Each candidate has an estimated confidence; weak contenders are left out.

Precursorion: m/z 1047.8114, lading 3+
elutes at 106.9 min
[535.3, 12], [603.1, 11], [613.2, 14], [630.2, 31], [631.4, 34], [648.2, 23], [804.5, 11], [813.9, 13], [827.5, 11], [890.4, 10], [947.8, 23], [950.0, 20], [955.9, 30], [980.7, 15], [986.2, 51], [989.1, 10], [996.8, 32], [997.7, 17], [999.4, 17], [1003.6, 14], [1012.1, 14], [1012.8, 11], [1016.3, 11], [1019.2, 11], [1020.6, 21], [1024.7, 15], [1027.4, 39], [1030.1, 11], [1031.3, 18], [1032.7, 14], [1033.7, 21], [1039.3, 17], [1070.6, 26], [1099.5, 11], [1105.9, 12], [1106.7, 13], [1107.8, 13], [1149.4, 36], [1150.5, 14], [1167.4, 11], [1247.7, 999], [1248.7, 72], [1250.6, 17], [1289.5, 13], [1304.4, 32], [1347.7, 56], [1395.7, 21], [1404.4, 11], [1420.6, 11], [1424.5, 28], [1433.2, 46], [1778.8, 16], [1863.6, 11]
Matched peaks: y17(2+) = 947.8; y18(2+) = 996.8; y19(2+) = 1070.6; y23(2+) = 1247.7; y24(2+) = 1304.4; y25(2+) = 1347.7; y27(2+) = 1433.2; y27(3+) = 955.9; b6 = 648.2; y26-H2O(2+) = 1395.7; b6-H2O = 630.2
Possible peptides:
1. FEGNSIPVSAFVDNEDGTYMAGSSAYEKR (prob. 0.99)
Mods: none
Backbone bonds with an ion: 7 of 28
From protein: Pyruvate:ferredoxin oxidoreductase (nifJ, A0A4P9C5U9)
Taxon: Eubacterium maltosivorans

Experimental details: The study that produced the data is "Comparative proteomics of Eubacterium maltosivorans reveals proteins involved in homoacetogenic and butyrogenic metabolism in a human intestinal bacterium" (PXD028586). The sample analysed here came from Eubacterium maltosivorans. Sample details: material: cells; time: late exponential phase. Protein cleavage by trypsin. The fragmentation method was CID, and the measurements were made on LTQ Orbitrap. MS2 resolution: low (0.5 m/z tolerance).